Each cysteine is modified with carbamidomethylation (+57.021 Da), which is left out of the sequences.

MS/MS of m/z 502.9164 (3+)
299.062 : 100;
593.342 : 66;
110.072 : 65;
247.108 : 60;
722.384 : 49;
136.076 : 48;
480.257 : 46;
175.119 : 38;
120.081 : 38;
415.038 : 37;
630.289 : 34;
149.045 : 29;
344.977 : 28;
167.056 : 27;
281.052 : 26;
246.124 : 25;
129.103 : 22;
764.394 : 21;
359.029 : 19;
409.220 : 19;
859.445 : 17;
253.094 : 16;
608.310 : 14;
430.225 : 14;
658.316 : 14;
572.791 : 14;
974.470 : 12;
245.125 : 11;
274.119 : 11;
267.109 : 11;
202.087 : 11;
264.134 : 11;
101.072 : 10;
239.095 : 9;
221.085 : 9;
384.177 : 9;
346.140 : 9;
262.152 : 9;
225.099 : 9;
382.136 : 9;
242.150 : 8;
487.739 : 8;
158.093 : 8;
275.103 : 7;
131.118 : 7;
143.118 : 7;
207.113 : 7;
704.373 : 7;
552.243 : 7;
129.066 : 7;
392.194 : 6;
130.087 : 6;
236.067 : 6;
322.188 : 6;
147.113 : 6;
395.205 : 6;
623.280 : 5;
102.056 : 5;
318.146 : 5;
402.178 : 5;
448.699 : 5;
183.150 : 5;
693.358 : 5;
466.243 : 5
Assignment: QYAGLDHELAFSR
Estimated confidence: 99%
Modifications: none
Molecular formula: C67H99N19O21
Monoisotopic mass: 1505.7263 Da
Bond coverage: 10 of 12
Protein: Sigma non-opioid intracellular receptor 1 (SIGMAR1, Q99720)
Location: 48-60
Order not shown by the fragments: Q1-Y2, G4-L5
Marked peaks: 175.119 y1 +R; 262.152 y2 +S; 409.220 y3 +F; 480.257 y4 +A; 593.342 y5 +L; 722.384 y6 +E; 859.445 y7 +H; 430.225 y7 2+; 974.470 y8 +D; 487.739 y8 2+; 572.791 y10 2+ +GL; 608.310 y11 2+ +A; 158.093 y1-NH3; 245.125 y2-NH3; 392.194 y3-NH3; 704.373 y6-H2O; 274.119 b2-H2O; 275.103 b2-NH3; 346.140 b3-NH3; 402.178 b4-H2O; 630.289 b6-H2O; 384.177 b7-H2O 2+; 448.699 b8-H2O 2+; 101.072 a1; 264.134 a2; 129.066 AG internal; 225.099 DH-CO internal; 242.150 AGL internal; 253.094 DH internal; 267.109 HE internal; 382.136 DHE internal; 102.056 imm. E; 110.072 imm. H; 120.081 imm. F; 136.076 imm. Y

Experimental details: Conditions of this sample: material: SDS-PAGE gel band of immunoprecipitate; treatment: immunoprecipitation with monoclonal antibody; extract: antibody pull-down, in-gel digest. Peptides were produced with trypsin as the protease. Peptide fragmentation: HCD.